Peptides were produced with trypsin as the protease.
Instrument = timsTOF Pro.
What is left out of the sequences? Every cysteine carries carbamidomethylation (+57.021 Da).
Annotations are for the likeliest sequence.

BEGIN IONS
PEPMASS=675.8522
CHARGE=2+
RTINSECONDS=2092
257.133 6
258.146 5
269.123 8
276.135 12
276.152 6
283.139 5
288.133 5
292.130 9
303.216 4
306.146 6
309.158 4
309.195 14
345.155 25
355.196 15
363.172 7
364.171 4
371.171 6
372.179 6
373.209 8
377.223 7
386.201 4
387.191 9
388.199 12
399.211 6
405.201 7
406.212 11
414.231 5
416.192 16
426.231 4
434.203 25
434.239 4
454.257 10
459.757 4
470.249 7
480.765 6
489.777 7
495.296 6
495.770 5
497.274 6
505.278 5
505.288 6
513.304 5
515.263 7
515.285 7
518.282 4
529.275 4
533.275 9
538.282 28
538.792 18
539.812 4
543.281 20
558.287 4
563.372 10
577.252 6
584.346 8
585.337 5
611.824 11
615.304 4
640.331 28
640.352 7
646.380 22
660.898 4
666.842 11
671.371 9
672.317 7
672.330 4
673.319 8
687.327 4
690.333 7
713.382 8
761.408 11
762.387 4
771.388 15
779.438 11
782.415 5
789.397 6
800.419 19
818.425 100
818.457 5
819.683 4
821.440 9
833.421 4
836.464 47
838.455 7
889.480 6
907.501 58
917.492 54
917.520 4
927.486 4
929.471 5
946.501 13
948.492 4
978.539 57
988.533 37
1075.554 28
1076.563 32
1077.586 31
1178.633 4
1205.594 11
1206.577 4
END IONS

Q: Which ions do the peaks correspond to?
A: 276.152 y2 +EK; 405.201 y3 +E; 518.282 y4 +I; 646.380 y5 +K; 761.408 y6 +D; 818.425 y7 +G; 917.492 y8 +V; 988.533 y9 +A; 611.824 y11(2+) +FS; 640.331 y12(2+) +G; 276.135 b3 +AGF; 363.172 b4 +S; 434.203 b5 +A; 533.275 b6 +V; 833.421 b9 +GDK; 946.501 b10 +I; 1075.554 b11 +E; 538.282 b11(2+); 258.146 y2-H2O; 387.191 y3-H2O; 800.419 y7-H2O; 1205.594 y11-NH3; 345.155 b4-H2O; 416.192 b5-H2O; 515.263 b6-H2O; 929.471 b10-NH3; 529.275 b11-H2O(2+); 406.212 a5; 505.278 a6; 666.842 prec-H2O(2+); 288.133 int. FSA-H2O; 292.130 int. GFS; 306.146 int. FSA; 372.179 int. IEE; 1076.563 b11 iso1

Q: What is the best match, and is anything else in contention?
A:
  AGFSAVGDKIEEK (firm, 99%)